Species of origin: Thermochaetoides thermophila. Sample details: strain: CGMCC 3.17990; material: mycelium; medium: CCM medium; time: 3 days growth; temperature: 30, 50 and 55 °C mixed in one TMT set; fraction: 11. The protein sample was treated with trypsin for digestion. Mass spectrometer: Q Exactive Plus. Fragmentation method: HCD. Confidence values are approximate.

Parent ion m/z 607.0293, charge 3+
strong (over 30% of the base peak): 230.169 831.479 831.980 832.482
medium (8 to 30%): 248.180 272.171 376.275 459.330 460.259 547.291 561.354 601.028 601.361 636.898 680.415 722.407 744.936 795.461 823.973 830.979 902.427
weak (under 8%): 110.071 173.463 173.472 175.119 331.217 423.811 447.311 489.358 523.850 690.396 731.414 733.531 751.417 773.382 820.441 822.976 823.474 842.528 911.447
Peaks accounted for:
376.28	y1 +K[TMT6plex]
733.53	y2 +K[TMT6plex]
423.81	y3++ +L
459.33	y4++ +A
523.85	y5++ +E
636.90	y7++ +PE
680.42	y8++ +S
744.94	y9++ +E
331.22	b1 +[TMT6plex]-T
460.26	b2 +E
547.29	b3 +S
773.38	b5 +PE
902.43	b6 +E
722.41	b9++ +ALK[TMT6plex]
601.03	p-H2O+++
230.17	tag ion
601.36	p-H2O+++ isotope
Assignment: [TMT6plex]-TESPEEALK[TMT6plex]K[TMT6plex]
Confidence: very high
Error: -2.6 ppm | Matched intensity: 32% | Bond coverage: 8 of 9 | Species: Chaetomium thermophilum | Precursor neutral mass: 1818.066 Da | Residues whose order the peaks leave open: P4-E5